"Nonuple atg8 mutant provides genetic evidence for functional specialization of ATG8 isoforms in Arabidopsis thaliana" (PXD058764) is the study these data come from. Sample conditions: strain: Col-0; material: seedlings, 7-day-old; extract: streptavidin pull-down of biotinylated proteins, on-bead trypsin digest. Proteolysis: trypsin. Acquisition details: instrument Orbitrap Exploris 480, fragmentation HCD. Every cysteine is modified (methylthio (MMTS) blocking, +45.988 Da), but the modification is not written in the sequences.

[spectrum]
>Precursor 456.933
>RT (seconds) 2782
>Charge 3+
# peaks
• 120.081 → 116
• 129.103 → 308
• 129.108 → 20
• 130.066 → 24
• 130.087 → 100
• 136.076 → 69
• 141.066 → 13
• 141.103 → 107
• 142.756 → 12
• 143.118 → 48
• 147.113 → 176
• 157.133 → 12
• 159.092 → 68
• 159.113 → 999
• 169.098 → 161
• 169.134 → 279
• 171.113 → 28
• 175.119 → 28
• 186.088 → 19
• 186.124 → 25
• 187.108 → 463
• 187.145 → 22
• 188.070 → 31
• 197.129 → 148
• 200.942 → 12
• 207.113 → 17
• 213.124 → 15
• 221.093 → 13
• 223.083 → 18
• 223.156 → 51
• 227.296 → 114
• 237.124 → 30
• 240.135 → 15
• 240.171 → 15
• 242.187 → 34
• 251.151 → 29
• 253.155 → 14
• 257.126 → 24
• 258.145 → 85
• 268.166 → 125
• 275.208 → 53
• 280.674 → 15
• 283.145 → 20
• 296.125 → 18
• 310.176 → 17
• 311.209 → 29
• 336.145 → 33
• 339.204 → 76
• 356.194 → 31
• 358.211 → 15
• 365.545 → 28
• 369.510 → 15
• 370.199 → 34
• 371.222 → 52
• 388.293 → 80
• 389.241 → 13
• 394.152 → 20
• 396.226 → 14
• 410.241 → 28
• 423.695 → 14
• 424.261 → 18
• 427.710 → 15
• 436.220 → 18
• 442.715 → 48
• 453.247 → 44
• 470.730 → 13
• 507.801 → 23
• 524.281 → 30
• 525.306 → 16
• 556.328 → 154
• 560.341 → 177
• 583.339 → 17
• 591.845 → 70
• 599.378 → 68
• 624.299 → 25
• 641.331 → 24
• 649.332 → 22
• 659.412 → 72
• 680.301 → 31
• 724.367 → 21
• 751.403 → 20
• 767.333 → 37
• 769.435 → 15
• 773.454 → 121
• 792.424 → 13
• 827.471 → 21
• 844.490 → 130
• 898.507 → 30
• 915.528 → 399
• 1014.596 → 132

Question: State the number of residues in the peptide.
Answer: Length: 14 residues.

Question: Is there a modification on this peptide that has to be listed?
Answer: No, nothing to report.

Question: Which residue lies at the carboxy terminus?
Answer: Lysine [K].

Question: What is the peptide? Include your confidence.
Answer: SVAPVAANVGDLKK (firm)

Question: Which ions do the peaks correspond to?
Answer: a2 at 159.11 | b2 at 187.11 | y9 at 915.53 | y1-H2O at 129.10 | int. PV-CO at 169.13 | y5 at 560.34 | y1 at 147.11 | b2-H2O at 169.10 | y11++ at 556.33 | int. PV at 197.13 | y10 at 1014.60 | y8 at 844.49 | int. VAP at 268.17 | y7 at 773.45 | y1-NH3 at 130.09 | b3 at 258.15 | y3 at 388.29 | int. APVA at 339.20 | y6 at 659.41 | y12++ at 591.85 | y2 at 275.21 | y11+++ at 371.22 | int. VA-CO at 143.12 | int. PVAAN at 453.25 | int. LK at 242.19 | int. VAAN at 356.19 | y9-NH3 at 898.51 | int. VA at 171.11 | int. AAN at 257.13 | y10++ at 507.80 | y8-NH3 at 827.47 | int. AN at 186.09 | y12-NH3++ at 583.34 | b6 at 525.31 | b3-H2O at 240.14 | y5++ at 280.67 | b9-NH3 at 792.42